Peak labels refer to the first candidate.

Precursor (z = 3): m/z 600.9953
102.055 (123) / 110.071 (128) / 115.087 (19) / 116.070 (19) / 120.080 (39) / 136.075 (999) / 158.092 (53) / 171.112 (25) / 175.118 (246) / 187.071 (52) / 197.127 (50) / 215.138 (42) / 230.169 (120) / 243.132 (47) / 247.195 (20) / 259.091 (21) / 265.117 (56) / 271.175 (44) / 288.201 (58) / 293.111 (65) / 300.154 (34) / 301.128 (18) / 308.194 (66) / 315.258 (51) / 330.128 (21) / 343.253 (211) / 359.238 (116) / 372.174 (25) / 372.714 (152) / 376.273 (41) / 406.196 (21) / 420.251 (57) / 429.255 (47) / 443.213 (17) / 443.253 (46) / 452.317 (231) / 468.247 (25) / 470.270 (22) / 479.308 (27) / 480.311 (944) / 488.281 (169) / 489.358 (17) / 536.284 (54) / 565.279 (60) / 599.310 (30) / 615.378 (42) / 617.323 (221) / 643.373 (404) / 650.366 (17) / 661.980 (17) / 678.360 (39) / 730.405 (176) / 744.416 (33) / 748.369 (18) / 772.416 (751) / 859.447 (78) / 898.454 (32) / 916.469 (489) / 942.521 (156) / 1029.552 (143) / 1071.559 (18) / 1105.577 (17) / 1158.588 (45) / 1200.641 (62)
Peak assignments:
y_1+ +R: 175.118
y_2+ +L: 288.201
y_3+ +A: 359.238
y_4+ +E: 488.281
y_5+ +E: 617.323
y_6+ +L: 730.405
y_7+ +E: 859.447
y_8+ +G: 916.469
y_9+ +I: 1029.552
y_10+ +E: 1158.588
b_1+ +[TMT6plex]-L: 343.253
b_2+ +H: 480.311
b_3+ +Y: 643.373
b_4+ +E: 772.416
b_5++ +I: 443.253
b_6+ +G: 942.521
b_7+ +E: 1071.559
b_7++: 536.284
y_1-NH3+: 158.092
y_2-NH3+: 271.175
y_4-H2O+: 470.270
y_5-H2O+: 599.310
y_8-H2O+: 898.454
a_1+: 315.258
a_2+: 452.317
a_3+: 615.378
a_4+: 744.416
int(IG): 171.112
int(GE): 187.071
int(EI-CO): 215.138
int(EI): 243.132
int(EE): 259.091
int(YE-CO): 265.117
int(YE): 293.111
int(EIG): 300.154
int(HY): 301.128
int(EEA): 330.128
int(ELE): 372.174
int(YEI): 406.196
int(LEEA): 443.213
E immonium: 102.055
H immonium: 110.071
Y immonium: 136.075
intact tag: 230.169
Best hit: [TMT6plex]-LHYEIGELEEALR
Probability: 99%
Precursor error: +1.1 ppm; Explained intensity: 89%; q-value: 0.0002; Protein match: J domain-containing protein (NEMVEDRAFT_v1g174406, A7SUB0); Location: 186-198; Taxon: Nematostella vectensis; Residues the ladder does not order: none

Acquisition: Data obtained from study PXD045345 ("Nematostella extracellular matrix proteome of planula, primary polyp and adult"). This sample is of Nematostella vectensis origin. Conditions of this sample: material: decellularized mesoglea (extracellular matrix). Protease for the digest: trypsin. Spectra were acquired on Q Exactive.